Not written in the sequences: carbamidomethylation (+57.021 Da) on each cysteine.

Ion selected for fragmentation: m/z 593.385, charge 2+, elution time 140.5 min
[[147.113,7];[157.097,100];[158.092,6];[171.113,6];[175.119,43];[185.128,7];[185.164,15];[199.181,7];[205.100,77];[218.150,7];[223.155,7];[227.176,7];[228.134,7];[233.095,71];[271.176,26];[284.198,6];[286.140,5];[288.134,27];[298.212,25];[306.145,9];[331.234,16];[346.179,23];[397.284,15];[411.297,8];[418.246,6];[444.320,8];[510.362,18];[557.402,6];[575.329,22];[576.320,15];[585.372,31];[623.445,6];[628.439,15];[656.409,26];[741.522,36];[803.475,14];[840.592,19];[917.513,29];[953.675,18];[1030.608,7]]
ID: TMLVLALLLAK [very high, 99%]
PTMs: none
Chemical formula: C56H104N12O13S
Bond coverage: 9 of 10
Protein's organism: Homo sapiens
Order not fixed by the main ion series: T1-M2
Fragment annotation: 147.113 y1 | 205.100 a2 | 218.150 y2 | 233.095 b2 | 284.198 internal VLA | 298.212 internal LAL | 331.234 y3 | 346.179 b3 | 397.284 internal LVLA | 411.297 internal LALL | 444.320 y4 | 557.402 y5 | 628.439 y6 | 741.522 y7 | 840.592 y8 | 953.675 y9

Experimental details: Taxonomy: Homo sapiens. Recorded for this sample: material: primary meningeal cells; extract: tryptic digest, total proteome. The proteins underwent trypsin digestion. Spectra from Q Exactive HF.